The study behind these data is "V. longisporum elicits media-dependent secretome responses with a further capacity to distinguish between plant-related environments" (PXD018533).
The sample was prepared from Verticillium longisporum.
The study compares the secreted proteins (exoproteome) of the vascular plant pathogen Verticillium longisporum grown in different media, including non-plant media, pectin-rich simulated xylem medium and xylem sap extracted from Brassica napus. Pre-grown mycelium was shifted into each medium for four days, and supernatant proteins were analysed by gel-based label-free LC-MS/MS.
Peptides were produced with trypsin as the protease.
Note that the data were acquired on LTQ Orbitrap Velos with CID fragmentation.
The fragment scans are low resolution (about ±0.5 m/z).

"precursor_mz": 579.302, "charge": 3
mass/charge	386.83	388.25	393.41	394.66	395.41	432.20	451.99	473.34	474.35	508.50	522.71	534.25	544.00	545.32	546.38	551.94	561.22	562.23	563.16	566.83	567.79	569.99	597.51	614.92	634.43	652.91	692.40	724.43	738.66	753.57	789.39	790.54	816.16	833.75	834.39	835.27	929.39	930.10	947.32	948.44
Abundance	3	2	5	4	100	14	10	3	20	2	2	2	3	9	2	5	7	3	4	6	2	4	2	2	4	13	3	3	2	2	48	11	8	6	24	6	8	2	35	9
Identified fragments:
| m/z | ion |
|---|---|
| 432.20 | y3 +E(+14.02)NR |
| 545.32 | y4 +L |
| 692.40 | y5 +F |
| 789.39 | y6 +P |
| 395.41 | y6++ |
| 451.99 | y7++ +L |
| 508.50 | y8++ +L |
| 551.94 | y9++ +S |
| 834.39 | b7 |
| 947.32 | b8 +L |
| 474.35 | b8++ |
| 652.91 | b11++ +PFL |
| 724.43 | b12++ +E(+14.02) |
| 929.39 | b8-H2O |
| 546.38 | y4 13C |
| 790.54 | y6 13C |
| 835.27 | b7 13C |
| 948.44 | b8 13C |
Rank 1: FDLEESLLPFLE(+14.02)NR (confidence 90%)
Mods: methylation on E12; Chemical formula: C80H122N18O25; Calculated monoisotopic mass: 1734.8829 Da; Explained intensity: 80%; Measured neutral mass: 1734.884 Da